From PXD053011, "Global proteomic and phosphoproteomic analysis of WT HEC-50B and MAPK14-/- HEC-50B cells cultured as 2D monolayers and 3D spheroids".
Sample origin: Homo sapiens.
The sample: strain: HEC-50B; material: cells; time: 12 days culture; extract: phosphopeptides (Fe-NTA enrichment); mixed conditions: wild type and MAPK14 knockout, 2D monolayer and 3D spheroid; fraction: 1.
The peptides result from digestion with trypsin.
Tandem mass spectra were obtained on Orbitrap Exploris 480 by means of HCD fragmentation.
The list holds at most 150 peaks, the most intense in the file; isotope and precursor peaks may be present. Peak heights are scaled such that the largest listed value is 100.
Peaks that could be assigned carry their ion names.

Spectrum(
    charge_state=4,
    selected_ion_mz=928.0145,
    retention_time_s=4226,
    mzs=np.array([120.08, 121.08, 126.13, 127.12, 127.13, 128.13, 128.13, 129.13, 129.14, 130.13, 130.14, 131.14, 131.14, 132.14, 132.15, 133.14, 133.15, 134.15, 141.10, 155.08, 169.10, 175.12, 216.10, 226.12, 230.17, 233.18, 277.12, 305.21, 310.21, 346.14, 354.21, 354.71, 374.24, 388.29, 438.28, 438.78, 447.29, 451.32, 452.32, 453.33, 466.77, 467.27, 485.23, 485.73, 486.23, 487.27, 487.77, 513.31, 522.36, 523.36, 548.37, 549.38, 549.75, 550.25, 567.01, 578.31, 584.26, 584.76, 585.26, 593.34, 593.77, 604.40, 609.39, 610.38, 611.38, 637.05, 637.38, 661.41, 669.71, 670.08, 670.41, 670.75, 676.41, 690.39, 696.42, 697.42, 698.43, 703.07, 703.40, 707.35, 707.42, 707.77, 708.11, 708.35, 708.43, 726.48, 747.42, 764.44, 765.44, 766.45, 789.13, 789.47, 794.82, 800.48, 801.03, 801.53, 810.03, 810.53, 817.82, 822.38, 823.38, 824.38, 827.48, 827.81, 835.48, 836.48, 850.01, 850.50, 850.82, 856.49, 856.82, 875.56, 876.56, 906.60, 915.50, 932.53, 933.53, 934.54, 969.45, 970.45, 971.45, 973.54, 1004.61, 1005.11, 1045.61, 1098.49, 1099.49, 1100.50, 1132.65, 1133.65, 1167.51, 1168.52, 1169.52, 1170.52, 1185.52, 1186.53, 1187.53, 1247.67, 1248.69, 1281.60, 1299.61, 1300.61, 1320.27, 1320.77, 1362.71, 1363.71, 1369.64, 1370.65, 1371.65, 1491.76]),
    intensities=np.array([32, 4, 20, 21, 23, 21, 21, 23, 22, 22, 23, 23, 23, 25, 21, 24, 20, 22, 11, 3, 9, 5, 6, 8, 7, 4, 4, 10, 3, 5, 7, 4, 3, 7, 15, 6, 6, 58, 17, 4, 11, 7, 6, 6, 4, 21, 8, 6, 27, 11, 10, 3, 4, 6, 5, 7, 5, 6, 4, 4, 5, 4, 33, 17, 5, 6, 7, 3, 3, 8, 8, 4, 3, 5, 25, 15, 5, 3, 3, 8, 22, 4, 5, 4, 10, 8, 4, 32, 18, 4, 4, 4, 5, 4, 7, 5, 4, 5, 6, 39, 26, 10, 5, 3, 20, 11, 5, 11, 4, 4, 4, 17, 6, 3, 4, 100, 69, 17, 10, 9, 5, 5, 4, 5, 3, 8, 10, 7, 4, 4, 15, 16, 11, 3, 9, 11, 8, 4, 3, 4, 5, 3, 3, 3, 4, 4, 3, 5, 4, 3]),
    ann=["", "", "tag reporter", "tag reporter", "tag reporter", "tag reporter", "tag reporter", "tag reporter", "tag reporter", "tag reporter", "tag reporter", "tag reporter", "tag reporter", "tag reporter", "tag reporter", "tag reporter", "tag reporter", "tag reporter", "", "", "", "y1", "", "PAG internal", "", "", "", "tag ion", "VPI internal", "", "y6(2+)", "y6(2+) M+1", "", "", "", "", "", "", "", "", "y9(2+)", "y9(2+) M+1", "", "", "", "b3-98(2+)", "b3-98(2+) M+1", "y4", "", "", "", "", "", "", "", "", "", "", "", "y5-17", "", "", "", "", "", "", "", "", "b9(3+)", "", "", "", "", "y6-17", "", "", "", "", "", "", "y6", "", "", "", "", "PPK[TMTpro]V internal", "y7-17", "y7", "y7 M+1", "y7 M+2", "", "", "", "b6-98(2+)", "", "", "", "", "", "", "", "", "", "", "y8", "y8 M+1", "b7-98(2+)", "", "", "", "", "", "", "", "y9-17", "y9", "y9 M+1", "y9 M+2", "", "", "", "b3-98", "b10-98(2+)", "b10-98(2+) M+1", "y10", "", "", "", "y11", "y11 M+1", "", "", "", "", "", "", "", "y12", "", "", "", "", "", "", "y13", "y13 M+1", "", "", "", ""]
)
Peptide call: [TMTpro]-S[Phospho]K[TMTpro]S[Phospho]PPK[TMTpro]VPIVIQDDSLPAGPPPQIR (near certain, 99%)
Error: +1.4 ppm | Cleavages seen: 11 of 24 | Protein: SUZ RNA-binding domain-containing (SZRD1, Q7Z422) | Species: Homo sapiens | Stretches of unproven order: S1-I9, V10-Q12, P22-I24